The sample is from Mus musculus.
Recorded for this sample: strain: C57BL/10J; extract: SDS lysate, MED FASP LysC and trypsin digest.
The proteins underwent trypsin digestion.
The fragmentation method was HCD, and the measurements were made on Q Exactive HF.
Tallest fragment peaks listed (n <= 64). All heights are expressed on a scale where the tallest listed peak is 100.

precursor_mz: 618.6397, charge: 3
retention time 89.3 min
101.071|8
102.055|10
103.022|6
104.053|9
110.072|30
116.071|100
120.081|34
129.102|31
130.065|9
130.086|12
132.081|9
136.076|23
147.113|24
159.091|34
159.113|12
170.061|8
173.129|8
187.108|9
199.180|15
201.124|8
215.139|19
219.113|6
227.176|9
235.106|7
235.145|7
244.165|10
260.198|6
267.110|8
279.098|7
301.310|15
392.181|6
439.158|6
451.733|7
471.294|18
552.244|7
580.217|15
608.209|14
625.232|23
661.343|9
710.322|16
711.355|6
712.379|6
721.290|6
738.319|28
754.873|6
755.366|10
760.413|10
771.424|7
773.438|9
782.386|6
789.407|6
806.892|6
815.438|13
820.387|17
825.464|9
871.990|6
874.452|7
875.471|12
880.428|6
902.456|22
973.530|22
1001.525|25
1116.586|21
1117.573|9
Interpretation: WGDEHIPGSPYRIMVP
Confidence in the match: 90%
Molecular formula: C85H124N22O23S
Calculated monoisotopic mass: 1852.8930 Da
Error: +2.3 ppm
Explained intensity: 44%
Backbone bonds with an ion: 6 of 15
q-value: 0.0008
Source protein: Filamin-A (Flna, Q8BTM8)
Position in protein: 2632-2647
Taxon: Mus musculus
Neutral mass: 1852.897 Da
Fragment ions: 102.055 -> imm E | 104.053 -> imm M | 110.072 -> imm H | 116.071 -> y1 | 136.076 -> imm Y | 159.091 -> imm W | 215.139 -> y2 | 439.158 -> int GDEH | 625.232 -> b5 | 710.322 -> a6 | 738.319 -> b6 | 754.873 -> b13++ | 760.413 -> int PYRIMV | 820.387 -> b14++ | 875.471 -> y7 | 1001.525 -> y9-H2O | 1116.586 -> y10